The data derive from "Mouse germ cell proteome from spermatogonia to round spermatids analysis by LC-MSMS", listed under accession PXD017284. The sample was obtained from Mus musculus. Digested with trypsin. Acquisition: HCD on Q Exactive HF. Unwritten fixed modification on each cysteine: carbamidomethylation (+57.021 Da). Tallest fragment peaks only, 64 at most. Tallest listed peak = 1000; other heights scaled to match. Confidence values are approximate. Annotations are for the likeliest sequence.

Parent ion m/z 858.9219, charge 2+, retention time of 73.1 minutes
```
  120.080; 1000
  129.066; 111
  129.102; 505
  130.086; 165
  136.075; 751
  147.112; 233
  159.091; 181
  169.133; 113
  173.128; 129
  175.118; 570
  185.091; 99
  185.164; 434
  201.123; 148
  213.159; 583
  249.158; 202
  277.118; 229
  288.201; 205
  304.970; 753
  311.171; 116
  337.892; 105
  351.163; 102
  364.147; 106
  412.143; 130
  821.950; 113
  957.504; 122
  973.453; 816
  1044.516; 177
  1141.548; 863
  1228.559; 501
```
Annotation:
120.080 → F immonium
175.118 → y1
185.091 → internal SP
185.164 → a2
213.159 → b2
277.118 → internal FE
364.147 → internal FES
973.453 → y8
1141.548 → y10
1228.559 → y11
Likeliest peptide: LVFESPAPVEMMNPR
Confidence: strong, 90%
Elemental formula: C76H121N19O22S2; Monoisotopic mass: 1715.8375 Da; Mass error: -4.8 ppm; Explained intensity: 54%; Protein match: E3 ubiquitin-protein ligase TRAIP (Traip, Q8VIG6); Observed mass: 1715.829 Da